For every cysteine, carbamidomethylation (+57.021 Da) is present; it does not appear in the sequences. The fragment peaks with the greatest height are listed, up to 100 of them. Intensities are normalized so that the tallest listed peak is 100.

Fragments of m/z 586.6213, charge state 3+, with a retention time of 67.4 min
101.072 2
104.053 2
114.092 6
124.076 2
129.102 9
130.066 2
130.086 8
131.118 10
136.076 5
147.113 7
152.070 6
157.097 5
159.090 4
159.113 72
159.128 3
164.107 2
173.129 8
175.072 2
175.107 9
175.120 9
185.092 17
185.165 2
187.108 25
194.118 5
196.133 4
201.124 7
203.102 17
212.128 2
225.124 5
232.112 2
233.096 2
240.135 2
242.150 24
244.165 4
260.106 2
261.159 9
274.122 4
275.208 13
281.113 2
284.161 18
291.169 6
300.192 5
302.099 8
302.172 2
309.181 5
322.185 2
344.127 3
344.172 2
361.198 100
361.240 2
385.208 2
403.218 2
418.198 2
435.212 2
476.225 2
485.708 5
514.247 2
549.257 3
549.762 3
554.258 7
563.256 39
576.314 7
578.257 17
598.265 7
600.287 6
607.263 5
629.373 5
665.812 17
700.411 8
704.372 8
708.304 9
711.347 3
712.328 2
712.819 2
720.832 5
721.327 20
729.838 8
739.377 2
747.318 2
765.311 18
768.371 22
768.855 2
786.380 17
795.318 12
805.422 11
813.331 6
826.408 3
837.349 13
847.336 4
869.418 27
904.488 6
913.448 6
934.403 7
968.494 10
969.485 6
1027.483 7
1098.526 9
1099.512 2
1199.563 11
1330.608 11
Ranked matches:
* SVIQMTANSSYWDKK - 99%
Modifications: none
Elemental formula: C77H120N20O25S
Calculated mass: 1756.8454 Da
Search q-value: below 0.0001
Source protein: Peptide-binding protein (BSQ49_05390, A0A3S6QP48)
Protein's organism: Liquorilactobacillus hordei
Observed mass: 1756.842 Da
Order not fixed by the main ion series: S1-V2, W12-D13
Peaks accounted for:
147.113: y1
275.208: y2
576.314: y4
739.377: y5
826.408: y6
913.448: y7
1027.483: y8
514.247: y8^2
1098.526: y9
549.762: y9^2
1199.563: y10
600.287: y10^2
1330.608: y11
665.812: y11^2
729.838: y12^2
786.380: y13^2
187.108: b2
300.192: b3
129.102: y1-18
130.086: y1-17
720.832: y12-18^2
721.327: y12-17^2
159.113: a2
101.072: Imm-Q
104.053: Imm-M
136.076: Imm-Y
159.090: Imm-W

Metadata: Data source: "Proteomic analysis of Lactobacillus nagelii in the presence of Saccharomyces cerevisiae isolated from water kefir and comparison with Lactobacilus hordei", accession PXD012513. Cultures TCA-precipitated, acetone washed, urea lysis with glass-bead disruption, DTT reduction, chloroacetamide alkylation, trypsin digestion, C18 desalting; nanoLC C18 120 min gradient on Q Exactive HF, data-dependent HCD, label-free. Conditions of this sample: organism: Liquorilactobacillus hordei; strain: TMW 1.1822; material: whole culture cells; treatment: none (single culture); time: 10 hour; medium: water kefir medium. Protease used: trypsin. Instrument: Q Exactive HF, HCD.